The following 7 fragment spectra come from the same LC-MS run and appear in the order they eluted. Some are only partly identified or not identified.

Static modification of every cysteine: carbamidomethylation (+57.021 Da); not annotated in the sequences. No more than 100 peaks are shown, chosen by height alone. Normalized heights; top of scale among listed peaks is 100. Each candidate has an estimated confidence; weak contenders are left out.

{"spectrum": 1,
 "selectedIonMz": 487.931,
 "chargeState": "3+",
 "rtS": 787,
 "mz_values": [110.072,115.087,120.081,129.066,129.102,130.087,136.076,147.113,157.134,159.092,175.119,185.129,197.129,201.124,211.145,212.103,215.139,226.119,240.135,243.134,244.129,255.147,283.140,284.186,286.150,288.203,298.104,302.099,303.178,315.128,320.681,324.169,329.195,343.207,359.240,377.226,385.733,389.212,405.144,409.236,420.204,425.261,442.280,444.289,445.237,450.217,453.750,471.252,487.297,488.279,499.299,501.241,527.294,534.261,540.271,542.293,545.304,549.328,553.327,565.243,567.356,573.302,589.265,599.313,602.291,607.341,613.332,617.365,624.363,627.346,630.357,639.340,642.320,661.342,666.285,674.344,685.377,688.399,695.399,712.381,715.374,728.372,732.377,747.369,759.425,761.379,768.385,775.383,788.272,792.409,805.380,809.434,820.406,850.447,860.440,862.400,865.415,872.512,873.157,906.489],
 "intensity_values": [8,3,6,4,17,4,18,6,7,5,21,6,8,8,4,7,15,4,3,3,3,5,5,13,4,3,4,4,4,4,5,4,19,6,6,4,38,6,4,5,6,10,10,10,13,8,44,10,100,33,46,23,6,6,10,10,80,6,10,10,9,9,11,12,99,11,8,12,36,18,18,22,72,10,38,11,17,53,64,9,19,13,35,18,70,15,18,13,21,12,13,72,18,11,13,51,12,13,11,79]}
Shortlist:
1. LAAGEM[Oxidation]LAAGADKVK via the M+1 peak 80%
2. something else 20%
Peaks accounted for:
759.425 y8
688.399 y7
129.102 y1-H2O
872.512 y9
617.365 y6
589.265 b6
674.344 y14 2+
157.134 a2
185.129 b2
147.113 y1
130.087 y1-NH3

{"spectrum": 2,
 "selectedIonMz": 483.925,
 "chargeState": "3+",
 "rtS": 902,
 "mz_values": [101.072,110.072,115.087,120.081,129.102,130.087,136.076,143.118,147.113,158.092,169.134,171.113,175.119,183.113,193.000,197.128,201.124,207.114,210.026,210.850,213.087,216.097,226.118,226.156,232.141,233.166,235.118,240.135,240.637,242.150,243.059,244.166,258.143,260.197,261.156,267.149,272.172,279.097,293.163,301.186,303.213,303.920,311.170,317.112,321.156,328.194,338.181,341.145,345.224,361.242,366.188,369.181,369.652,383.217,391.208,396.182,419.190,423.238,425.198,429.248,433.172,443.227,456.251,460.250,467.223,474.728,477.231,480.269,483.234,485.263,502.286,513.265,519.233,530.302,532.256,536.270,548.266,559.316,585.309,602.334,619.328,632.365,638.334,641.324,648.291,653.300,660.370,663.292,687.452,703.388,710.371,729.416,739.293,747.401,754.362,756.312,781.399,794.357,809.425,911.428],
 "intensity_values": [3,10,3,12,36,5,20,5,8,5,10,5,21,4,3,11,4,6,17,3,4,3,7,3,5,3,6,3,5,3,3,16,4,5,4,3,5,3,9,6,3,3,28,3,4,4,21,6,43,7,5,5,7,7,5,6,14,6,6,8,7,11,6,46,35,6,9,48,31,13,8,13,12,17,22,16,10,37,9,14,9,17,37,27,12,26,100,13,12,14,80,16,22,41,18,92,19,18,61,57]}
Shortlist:
1. KFFLGTDSAPHAR via the M+3 peak 99%
Molecular formula: C66H99N19O18
Peaks accounted for:
809.425 b7
911.428 y9
480.269 y4
638.334 y6
175.119 y1
419.190 y8-NH3 2+
120.081 imm. F
110.072 imm. H
383.217 y3
423.238 b3
158.092 y1-NH3
366.188 y3-NH3
240.637 y4 2+

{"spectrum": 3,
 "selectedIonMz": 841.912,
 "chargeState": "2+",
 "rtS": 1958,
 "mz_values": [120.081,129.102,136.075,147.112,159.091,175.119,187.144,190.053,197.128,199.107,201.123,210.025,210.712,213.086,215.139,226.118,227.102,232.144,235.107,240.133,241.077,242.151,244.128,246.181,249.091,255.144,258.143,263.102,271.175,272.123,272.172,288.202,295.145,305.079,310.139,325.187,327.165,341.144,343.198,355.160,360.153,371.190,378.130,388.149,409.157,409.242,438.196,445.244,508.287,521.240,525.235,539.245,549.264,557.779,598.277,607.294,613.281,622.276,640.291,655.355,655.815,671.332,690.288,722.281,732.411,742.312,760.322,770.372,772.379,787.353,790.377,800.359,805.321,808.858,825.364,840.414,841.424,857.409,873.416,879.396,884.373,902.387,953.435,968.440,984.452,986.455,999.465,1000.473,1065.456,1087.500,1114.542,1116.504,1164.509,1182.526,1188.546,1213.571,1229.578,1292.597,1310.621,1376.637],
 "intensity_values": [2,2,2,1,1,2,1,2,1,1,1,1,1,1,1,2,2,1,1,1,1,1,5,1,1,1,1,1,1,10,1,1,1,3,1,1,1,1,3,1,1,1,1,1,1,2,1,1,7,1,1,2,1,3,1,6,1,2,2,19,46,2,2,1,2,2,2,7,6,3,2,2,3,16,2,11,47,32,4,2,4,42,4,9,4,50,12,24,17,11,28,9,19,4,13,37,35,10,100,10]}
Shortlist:
1. N[Deamidated]GVVPPDQTTFDYVK via the M+2 peak 90%
Molecular formula: C76H113N17O26
Peaks accounted for:
1310.621 y11
655.815 y11 2+
1213.571 y10
1292.597 y11-H2O
272.123 b3
1116.504 y9
772.379 y6
607.294 y10 2+
244.128 a3
984.452 y8-NH3
873.416 y7
343.198 a4
790.377 b8-H2O
129.102 y1-H2O
136.075 imm. Y
640.291 internal PPDQTT
671.332 y5
409.242 y3
539.245 internal PPDQT
120.081 imm. F
310.139 internal PPD
147.112 y1
371.190 b4
598.277 y10-H2O 2+
341.144 internal PDQ
438.196 internal PPDQ
525.235 internal FDYV
246.181 y2

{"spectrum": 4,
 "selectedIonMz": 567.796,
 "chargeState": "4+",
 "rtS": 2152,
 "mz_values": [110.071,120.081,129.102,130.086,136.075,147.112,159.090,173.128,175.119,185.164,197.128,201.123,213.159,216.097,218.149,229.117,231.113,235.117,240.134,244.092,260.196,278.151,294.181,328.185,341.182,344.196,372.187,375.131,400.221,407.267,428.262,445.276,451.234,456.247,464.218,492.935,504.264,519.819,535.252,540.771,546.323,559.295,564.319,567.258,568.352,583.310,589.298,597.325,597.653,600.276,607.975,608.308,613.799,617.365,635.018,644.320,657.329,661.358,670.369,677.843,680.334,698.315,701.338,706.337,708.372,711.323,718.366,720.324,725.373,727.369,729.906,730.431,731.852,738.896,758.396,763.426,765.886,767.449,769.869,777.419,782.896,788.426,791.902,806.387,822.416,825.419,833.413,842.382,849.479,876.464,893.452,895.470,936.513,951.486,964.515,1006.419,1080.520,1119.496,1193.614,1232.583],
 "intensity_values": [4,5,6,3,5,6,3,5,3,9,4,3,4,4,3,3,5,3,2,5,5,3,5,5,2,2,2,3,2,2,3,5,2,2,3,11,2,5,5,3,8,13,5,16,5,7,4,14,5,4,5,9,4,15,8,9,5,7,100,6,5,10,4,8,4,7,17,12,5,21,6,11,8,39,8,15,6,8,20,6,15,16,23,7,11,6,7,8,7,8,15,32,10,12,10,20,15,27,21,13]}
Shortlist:
1. VLTDEKEVTADSIVIATGAVAK plus a calcium ion in place of two protons (+37.947 Da), site not determined 90%
Peaks accounted for:
791.902 y16 2+
727.369 y15 2+
769.869 b14 2+
718.366 y15-H2O 2+
782.896 y16-H2O 2+
617.365 y7
720.324 b13 2+
730.431 y8
185.164 a2
546.323 y6
711.323 b13-H2O 2+
129.102 y1-H2O
677.843 y14 2+
147.112 y1
445.276 y5
213.159 b2
201.123 y2-NH3
130.086 y1-NH3
218.149 y2

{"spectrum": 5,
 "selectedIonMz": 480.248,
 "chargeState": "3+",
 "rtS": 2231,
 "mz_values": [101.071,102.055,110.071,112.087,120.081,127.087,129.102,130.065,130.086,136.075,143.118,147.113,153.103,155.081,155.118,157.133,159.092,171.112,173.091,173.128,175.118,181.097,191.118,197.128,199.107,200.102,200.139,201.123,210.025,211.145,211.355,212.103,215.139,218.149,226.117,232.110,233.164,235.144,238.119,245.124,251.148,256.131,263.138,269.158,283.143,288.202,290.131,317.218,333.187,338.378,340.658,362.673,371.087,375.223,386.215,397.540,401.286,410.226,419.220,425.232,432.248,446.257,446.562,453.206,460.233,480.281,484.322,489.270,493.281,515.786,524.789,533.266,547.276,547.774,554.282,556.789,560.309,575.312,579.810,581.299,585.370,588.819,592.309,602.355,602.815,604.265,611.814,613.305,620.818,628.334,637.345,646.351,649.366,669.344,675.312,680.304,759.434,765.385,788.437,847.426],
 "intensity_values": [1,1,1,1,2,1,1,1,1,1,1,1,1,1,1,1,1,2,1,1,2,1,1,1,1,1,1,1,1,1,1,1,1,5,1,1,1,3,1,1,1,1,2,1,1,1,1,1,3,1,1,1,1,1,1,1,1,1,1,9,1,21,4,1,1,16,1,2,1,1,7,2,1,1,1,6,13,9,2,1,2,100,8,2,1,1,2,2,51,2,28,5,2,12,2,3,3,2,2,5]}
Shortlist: no peptide assigned

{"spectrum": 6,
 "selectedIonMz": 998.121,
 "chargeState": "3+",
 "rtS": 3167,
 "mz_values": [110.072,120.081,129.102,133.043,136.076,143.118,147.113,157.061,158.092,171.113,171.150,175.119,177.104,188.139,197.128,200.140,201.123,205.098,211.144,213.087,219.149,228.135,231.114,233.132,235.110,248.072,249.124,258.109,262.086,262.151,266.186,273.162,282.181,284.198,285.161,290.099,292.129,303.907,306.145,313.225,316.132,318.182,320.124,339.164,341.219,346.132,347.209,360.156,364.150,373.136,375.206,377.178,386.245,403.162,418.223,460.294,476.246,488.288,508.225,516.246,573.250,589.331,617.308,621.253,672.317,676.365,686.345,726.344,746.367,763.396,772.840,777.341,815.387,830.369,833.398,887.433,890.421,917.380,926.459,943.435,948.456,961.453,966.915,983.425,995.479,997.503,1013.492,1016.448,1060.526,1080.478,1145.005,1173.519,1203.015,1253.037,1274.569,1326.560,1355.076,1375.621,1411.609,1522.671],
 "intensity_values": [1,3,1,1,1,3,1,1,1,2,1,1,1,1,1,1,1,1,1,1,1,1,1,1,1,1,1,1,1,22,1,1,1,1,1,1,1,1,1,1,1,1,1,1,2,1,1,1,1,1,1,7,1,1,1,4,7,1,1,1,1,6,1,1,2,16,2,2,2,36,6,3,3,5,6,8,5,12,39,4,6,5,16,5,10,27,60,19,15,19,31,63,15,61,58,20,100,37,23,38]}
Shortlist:
1. GILGFTDEQVVSSDFTTCSYSSIVDSR, carrying a sodium ion in place of a proton (+21.982 Da) at an undetermined site 90%
Peaks accounted for:
1355.076 y24 2+
1173.519 y10
1253.037 y22 2+
1013.492 y9
1274.569 y11
926.459 y8
1522.671 y13
1375.621 y12
763.396 y7
1145.005 y20 2+
1411.609 y25 2+
262.151 y2
1326.560 y23 2+
1016.448 y18 2+
1080.478 y19 2+
676.365 y6
966.915 y17 2+
1060.526 b10
917.380 y16 2+
995.479 y9-H2O
377.178 y3
476.246 y4
589.331 b6
833.398 b8
961.453 b9
943.435 b9-H2O
460.294 a5
815.387 b8-H2O
143.118 a2
120.081 imm. F
746.367 y7-NH3
171.113 b2
341.219 b4
686.345 b7-H2O
284.198 b3
175.119 y1
488.288 b5
313.225 a4
228.135 internal QV
306.145 internal GFT
360.156 y3-NH3
364.150 internal FTD
262.086 internal TC
373.136 internal DEQ
136.076 imm. Y
318.182 internal LGF
205.098 internal GF
248.072 internal CS
258.109 internal EQ
249.124 internal FT
158.092 y1-NH3
231.114 internal FT-H2O
266.186 b3-H2O
133.043 imm. C(cam)
177.104 internal GF-CO
200.140 internal QV-CO
201.123 internal SI

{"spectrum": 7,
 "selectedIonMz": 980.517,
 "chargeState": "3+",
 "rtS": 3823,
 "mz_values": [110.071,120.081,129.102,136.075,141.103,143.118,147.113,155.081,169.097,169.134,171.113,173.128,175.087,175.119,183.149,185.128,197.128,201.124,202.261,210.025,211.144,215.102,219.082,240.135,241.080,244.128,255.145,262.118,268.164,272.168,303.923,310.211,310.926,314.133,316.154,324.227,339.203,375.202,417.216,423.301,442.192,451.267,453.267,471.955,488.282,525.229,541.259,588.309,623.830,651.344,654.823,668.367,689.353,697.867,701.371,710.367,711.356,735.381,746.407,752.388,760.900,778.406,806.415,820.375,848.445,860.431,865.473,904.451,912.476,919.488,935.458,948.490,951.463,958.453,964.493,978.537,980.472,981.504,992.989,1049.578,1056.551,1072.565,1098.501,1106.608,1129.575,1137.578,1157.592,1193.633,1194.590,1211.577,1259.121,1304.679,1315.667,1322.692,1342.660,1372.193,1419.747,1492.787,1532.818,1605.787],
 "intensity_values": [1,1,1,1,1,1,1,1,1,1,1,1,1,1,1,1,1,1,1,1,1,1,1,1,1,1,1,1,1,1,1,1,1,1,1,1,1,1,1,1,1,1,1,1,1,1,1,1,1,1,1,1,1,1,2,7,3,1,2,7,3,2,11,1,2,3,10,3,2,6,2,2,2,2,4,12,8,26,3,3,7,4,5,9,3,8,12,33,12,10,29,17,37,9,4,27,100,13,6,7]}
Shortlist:
1. VPLLEDESKNFLLPESGAILTYLAER, carrying a sodium ion in place of a proton (+21.982 Da) at an undetermined site 90%
Peaks accounted for:
1419.747 y13
1315.667 y23 2+
1193.633 y11
1259.121 y22 2+
1372.193 y24 2+
1304.679 y12-H2O
978.537 y8
1194.590 y21 2+
865.473 y7
1322.692 y12
1106.608 y10
752.388 y6
710.367 y13 2+
1532.818 y14
1049.578 y9
760.900 b13 2+
848.445 y7-NH3
701.371 y13-H2O 2+
651.344 y5
211.144 internal PL
689.353 b6
310.211 b3
442.192 internal PESGA
324.227 internal PLL
197.128 b2
375.202 y3
183.149 internal PL-CO
175.119 y1
314.133 internal PES
488.282 y4
453.267 internal PLLE
169.134 a2
120.081 imm. F
423.301 b4
136.075 imm. Y
262.118 internal NF
185.128 internal AI

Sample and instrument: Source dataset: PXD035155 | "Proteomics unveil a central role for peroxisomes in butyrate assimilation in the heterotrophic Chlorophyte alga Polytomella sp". The sample comes from Polytomella sp. SAG 198.80. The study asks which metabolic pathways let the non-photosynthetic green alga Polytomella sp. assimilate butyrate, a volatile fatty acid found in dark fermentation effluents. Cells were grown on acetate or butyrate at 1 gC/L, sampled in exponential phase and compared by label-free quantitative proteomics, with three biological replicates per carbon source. The sample: strain: SAG 198.80; material: cells; medium: HBP medium with butyrate (1 gC/L); time: exponential growth phase. Protein digestion was performed with trypsin. Recorded on Q Exactive HF.